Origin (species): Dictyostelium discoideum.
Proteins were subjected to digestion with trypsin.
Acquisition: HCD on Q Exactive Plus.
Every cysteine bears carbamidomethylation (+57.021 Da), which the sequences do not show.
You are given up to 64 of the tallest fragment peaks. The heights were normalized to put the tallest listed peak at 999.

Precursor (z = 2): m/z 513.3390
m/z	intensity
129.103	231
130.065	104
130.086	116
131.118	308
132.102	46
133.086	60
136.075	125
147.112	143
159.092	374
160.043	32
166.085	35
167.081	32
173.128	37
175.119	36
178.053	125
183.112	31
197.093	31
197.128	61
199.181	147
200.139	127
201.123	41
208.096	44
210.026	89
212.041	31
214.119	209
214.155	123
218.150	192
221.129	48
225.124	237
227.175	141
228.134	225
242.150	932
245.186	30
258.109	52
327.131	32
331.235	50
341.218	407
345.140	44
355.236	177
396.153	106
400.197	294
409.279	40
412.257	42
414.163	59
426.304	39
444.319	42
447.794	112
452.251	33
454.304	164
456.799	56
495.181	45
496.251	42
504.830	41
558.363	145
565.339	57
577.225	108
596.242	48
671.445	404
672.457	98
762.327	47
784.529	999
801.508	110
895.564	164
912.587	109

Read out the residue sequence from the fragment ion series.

The precursor sits at m/z 513.3390 with charge 2+, so the neutral mass is 1024.663 Da.

y series, read from the C-terminus, beginning at water plus a proton (19.018):
y1 147.112: +128.094 = K
y2 218.150: +71.038 = A
y3 331.235: +113.085 = L/I
y4 444.319: +113.084 = L/I
y5 558.363: +114.044 = N
y6 671.445: +113.082 = L/I
y7 784.529: +113.084 = L/I
y8 912.587: +128.058 = Q
Delta (MH+ - last y): 113.08 = L/I

The b series goes from the N-terminus, and its starting value is a proton (1.007):
b2 242.150: +241.143 = tentatively L/I + Q, order unknown
b3 355.236: +113.086 = L/I

The match is the peptide IQLINLLAK. Its calculated mass is 1024.664 Da. The ladders do not distinguish L from I.

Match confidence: 0.99
Assignments:
129.103 y1-H2O
130.086 y1-NH3
147.112 y1
199.181 int LI-CO
200.139 y2-H2O
201.123 y2-NH3
214.155 a2
218.150 y2
225.124 b2-NH3
227.175 int LI
228.134 int IN
242.150 b2
331.235 y3
341.218 int LIN
355.236 b3
412.257 int NLLA
444.319 y4
454.304 int LINL
456.799 y8 2+
504.830 p-NH3 2+
558.363 y5
565.339 b5-NH3
671.445 y6
784.529 y7
895.564 y8-NH3
912.587 y8